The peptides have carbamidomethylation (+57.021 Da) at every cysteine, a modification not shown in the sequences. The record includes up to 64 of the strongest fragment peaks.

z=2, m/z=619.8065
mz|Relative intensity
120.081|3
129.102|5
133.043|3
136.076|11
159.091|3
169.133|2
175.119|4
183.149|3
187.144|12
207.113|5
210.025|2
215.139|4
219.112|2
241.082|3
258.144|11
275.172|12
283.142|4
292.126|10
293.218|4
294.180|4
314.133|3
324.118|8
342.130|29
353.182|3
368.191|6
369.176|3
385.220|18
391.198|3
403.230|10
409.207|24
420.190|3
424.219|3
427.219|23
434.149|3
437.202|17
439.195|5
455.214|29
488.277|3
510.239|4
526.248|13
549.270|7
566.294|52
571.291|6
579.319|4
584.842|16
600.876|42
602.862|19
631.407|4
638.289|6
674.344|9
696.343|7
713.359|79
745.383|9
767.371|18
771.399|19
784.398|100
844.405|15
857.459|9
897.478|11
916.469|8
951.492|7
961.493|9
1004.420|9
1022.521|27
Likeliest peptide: (pyro)-QETLAFYQQK (99%)
Monoisotopic mass: 1237.5979 Da | Precursor error: +0.4 ppm | Share of listed intensity explained: 60% | Bond coverage: 7 of 9 | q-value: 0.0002 | Protein: ATP synthase subunit b, chloroplastic (atpF, Q8HTL5) | Taxon: Chlamydomonas reinhardtii | Order taken from the database: Q1-E2, Q9-K10
Assignments: 784.40 is y6, 713.36 is y5, 566.29 is y4, 342.13 is b3, 455.21 is b4, 427.22 is a4, 385.22 is y3-H2O, 767.37 is y6-NH3, 437.20 is b4-H2O, 526.25 is b5, 187.14 is internal TL-CO, 275.17 is y2, 136.08 is Y immonium, 258.14 is y2-NH3, 897.48 is y7, 403.23 is y3, 324.12 is b3-H2O, 549.27 is y4-NH3, 439.20 is internal FYQ, 129.10 is y1-H2O, 215.14 is internal TL, 314.13 is a3, 241.08 is b2, 120.08 is F immonium, 420.19 is internal YQQ, 219.11 is internal AF

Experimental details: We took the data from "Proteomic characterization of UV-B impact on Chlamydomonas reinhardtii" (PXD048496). The sample originates from Chlamydomonas reinhardtii. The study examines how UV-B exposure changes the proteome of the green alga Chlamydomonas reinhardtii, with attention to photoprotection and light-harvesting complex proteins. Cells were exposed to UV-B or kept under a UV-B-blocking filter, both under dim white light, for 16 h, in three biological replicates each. Conditions of this sample: material: cells, membrane-enriched pellet; treatment: UV-B; time: 16 h; medium: High Salt Medium. Proteins were cut into peptides with trypsin. The spectra were recorded on Q Exactive HF.